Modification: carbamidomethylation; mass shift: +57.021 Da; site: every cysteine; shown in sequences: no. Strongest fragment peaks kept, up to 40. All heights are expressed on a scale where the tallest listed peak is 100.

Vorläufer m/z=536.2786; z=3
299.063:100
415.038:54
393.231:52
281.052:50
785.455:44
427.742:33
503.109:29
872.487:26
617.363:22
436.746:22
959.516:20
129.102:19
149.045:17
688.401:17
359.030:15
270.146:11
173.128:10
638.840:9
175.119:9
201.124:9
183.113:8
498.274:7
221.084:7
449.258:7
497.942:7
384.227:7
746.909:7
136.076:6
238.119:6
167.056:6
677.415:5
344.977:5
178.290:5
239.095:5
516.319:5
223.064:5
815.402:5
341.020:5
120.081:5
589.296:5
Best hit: DSKVEQQDNFLKR
Confidence: fairly high, 90%
Close rivals: none in contention
Modified residues: none
Chemical formula: C68H111N21O24
Monoisotopic mass: 1605.8111 Da
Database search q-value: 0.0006
Organism: Homo sapiens
Observed mass: 1605.814 Da
Residues whose order the peaks leave open: S2-K3, E5-Q7, N9-K12
Explained peaks:
F immonium: 120.081
y1: 175.119
y12^3: 497.942
y12^3 iso1: 498.274
y9^2: 589.296
y10^2: 638.840
y5: 677.415
b7: 815.402

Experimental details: Sample from Homo sapiens. Sample conditions: strain: RPMI8226; material: myeloma cell line immunoprecipitate; genotype: transfected with HA-EZH2 plasmid; treatment: anti-HA immunoprecipitation (bait HA-EZH2); extract: anti-HA immunoprecipitate, SDS-PAGE gel band, trypsin digest. The sample was digested using trypsin. MS instrument: LTQ Orbitrap | fragmentation: HCD.